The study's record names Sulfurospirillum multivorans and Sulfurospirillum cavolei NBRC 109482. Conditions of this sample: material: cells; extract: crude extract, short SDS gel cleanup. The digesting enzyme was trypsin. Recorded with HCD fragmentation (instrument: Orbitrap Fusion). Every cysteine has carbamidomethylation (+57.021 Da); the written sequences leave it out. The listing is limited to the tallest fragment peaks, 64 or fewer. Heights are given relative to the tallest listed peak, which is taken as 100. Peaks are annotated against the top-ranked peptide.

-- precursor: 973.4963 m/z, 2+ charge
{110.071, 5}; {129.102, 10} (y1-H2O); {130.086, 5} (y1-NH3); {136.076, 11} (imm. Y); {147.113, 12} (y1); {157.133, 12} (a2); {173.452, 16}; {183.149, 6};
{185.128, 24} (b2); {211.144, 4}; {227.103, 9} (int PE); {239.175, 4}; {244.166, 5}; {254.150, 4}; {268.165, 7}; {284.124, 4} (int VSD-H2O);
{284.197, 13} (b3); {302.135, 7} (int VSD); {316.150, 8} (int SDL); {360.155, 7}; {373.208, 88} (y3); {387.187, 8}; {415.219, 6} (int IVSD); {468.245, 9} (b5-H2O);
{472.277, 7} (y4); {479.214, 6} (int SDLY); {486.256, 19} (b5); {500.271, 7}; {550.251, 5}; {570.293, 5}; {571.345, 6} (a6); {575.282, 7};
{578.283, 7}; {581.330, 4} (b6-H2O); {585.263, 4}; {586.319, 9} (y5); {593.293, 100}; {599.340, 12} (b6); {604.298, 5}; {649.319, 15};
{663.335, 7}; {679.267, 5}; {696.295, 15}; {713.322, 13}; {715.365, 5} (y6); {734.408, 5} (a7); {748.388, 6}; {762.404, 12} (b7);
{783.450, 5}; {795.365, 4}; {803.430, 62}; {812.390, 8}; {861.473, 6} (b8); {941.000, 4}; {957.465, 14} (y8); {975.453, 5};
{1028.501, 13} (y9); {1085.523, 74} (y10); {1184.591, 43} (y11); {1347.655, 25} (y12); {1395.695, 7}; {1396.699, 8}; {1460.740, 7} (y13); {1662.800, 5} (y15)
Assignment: AIVSDLYVGANQENVPEK
Estimated confidence: 99%
Alternatives: none in contention
Modified residues: none | Mass error: -0.6 ppm | Explained intensity: 57% | Backbone bonds with an ion: 13 of 17 | Protein match: Peptidase (SMUL_2029, A0AA86AMJ3) | Position in protein: 409-426 | Protein's organism: Sulfurospirillum multivorans | Residues whose order the peaks leave open: A1-I2, S4-D5, N11-Q12, P16-E17